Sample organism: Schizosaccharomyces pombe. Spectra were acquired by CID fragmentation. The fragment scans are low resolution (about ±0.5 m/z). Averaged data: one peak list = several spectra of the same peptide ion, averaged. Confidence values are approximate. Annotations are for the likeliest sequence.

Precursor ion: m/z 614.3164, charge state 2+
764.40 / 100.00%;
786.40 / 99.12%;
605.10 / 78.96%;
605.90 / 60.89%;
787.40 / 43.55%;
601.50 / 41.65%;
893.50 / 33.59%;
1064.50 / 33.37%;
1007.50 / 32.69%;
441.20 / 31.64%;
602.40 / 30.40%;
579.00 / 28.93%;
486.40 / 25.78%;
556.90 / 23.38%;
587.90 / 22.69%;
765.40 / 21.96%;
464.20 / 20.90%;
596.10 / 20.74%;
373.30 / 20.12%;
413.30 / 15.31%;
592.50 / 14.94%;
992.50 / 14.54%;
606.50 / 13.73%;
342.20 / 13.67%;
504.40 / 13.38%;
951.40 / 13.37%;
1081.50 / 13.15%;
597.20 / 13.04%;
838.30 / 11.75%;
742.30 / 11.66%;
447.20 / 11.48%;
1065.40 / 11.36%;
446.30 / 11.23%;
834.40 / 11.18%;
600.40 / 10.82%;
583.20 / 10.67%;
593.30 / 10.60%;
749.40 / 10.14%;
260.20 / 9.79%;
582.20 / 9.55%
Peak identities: y2 +LK at 260.20, y3 +L at 373.30, y4 +I at 486.40, y5 +D at 601.50, y6 +Y at 764.40, y7 +E at 893.50, y8 +N at 1007.50, y8++ at 504.40, y9 +G at 1064.50, b4 at 464.20, b6 +YD at 742.30, b9 +ILL at 1081.50, b4-H2O at 446.30, b4-NH3 at 447.20, b7-NH3 at 838.30, b8-NH3 at 951.40, prec-H2O++ at 605.10, y6 13C at 765.40, y9 13C at 1065.40
Call: YGNEYDILLK, probability 99%
Formula: C57H86N12O18
Monoisotopic mass: 1226.6183 Da
Bonds covered: 9 of 9
Organism: Schizosaccharomyces pombe